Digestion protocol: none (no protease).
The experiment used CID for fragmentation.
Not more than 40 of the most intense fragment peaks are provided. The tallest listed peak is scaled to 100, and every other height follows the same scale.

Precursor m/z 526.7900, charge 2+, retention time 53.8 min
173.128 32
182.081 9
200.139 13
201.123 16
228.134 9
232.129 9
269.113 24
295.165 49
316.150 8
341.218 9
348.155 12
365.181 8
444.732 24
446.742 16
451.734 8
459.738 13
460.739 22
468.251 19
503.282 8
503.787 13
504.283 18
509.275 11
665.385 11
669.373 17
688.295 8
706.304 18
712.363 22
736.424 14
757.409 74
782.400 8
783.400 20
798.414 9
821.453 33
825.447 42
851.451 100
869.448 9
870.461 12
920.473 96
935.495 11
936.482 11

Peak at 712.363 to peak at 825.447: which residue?
The peaks are 113.084 apart, matching leucine or isoleucine (L/I) with residue mass 113.084.

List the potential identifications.
NLLTHIENV (prob. 99%)

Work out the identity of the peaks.
y2 (232.129) | y6 (712.363) | y7 (825.447) | b2 (228.134) | b3 (341.218) | b7 (821.453) | b8 (935.495) | b8(2+) (468.251) | b8-17(2+) (459.738) | a2 (200.139)
Probable co-eluting peptide: SLDAKEIYL (2+, m/z 526.29): b2 (201.123) | y2 (295.165) | b3 (316.150) | y5 (665.385) | y6 (736.424) | b7 (757.409) | y7 (851.451) | b8 (920.473)